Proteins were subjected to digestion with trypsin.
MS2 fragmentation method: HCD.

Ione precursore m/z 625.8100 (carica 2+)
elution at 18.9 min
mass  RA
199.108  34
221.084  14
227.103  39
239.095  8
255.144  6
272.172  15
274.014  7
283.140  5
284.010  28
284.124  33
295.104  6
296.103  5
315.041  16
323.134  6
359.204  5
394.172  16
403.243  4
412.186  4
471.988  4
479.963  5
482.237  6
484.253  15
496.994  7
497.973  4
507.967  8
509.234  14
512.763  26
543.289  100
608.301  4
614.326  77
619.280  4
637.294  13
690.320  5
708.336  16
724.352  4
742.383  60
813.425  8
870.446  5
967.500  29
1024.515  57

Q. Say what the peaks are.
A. {"272.17": "y2 +PR", "359.20": "y3 +S", "543.29": "y5 +PS", "614.33": "y6 +A", "742.38": "y7 +Q", "813.43": "y8 +A", "870.45": "y9 +G", "967.50": "y10 +P", "484.25": "y10^2+", "1024.52": "y11 +G", "512.76": "y11^2+", "227.10": "b2 +PE", "284.12": "b3 +G", "509.23": "b6 +PGA", "637.29": "b7 +Q", "708.34": "b8 +A", "255.14": "y2-NH3", "619.28": "b7-H2O", "690.32": "b8-H2O", "199.11": "a2", "283.14": "GPGA internal"}

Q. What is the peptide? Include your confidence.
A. PEGPGAQAPSSPR
Probability correct: 99%

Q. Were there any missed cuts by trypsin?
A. It has none.